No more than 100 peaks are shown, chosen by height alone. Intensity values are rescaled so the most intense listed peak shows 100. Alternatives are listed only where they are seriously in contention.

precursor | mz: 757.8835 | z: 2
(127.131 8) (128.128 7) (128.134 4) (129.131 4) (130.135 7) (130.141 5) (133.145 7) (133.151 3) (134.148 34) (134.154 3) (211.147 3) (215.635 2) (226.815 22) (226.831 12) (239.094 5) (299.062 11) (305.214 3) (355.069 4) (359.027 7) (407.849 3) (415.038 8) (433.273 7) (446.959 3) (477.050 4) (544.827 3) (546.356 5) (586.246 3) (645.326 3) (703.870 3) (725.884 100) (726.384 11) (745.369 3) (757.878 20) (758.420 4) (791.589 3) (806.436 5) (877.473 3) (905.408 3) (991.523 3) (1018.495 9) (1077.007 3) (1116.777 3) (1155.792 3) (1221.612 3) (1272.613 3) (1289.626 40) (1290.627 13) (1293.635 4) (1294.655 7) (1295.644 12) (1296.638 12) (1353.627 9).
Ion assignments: 127.131 reporter, 128.128 reporter, 128.134 reporter, 129.131 reporter, 130.135 reporter, 130.141 reporter, 133.145 reporter, 133.151 reporter, 134.148 reporter, 134.154 reporter, 305.214 intact tag, 433.273 b1, 546.356 b2, 645.326 y6-CH4SO, 725.884 precursor-CH4SO²⁺, 726.384 precursor-CH4SO²⁺ M+1, 757.878 precursor²⁺, 806.436 b4, 877.473 b5, 905.408 y8-CH4SO, 991.523 b6, 1018.495 y9-CH4SO
Leading candidate: [TMTpro]-QLMEANTTM[Oxidation]R, 90%
Calculated monoisotopic mass: 1513.7553 Da
Mass error: -1.9 ppm
Cleavages seen: 5 of 9
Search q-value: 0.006
From protein: diguanylate cyclase (Bd1434, Q6MN29)
Residues: 230-239
Protein's organism: Bdellovibrio bacteriovorus
Precursor neutral mass: 1513.752 Da
Order taken from the database: M3-E4, T7-R10

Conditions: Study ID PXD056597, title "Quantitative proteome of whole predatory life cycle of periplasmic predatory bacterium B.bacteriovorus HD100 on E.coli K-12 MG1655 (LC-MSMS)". Origin (species): Bdellovibrio bacteriovorus HD100. The protein sample was treated with trypsin for digestion. Mass spectrometer: Orbitrap Fusion Lumos.